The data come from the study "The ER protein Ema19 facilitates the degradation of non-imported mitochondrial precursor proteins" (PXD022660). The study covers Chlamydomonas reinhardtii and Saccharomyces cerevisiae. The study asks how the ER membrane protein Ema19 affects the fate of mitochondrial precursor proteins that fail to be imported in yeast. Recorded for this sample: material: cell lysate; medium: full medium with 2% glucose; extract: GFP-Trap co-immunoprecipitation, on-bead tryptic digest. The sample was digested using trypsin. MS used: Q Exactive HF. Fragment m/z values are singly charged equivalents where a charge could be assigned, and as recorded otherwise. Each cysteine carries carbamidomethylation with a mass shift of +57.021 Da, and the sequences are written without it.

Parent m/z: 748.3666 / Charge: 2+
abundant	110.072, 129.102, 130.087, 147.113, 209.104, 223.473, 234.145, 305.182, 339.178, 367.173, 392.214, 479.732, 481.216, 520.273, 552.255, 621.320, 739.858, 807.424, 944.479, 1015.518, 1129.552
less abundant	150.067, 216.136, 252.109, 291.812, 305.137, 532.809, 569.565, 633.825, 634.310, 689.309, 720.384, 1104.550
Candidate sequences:
1. GTAHNAHSVTQSASK, 0.99
Calculated monoisotopic mass: 1494.7175 Da | Explained intensity: 81% | Precursor neutral mass: 1494.719 Da | Peptide ends: one end was not made by the enzyme | Residues the ladder does not order: G1-H4
Peak identities:
110.072  Imm-H
129.102  y1-H2O
130.087  y1-NH3
147.113  y1
209.104  internal AH
216.136  y2-H2O
234.145  y2
252.109  internal HN
305.182  y3
339.178  a4
367.173  b4
392.214  y4
479.732  b10-H2O^2
481.216  b5
520.273  y5
552.255  b6
621.320  y6
689.309  b7
720.384  y7
739.858  precursor-NH3^2
807.424  y8
944.479  y9
1015.518  y10
1129.552  y11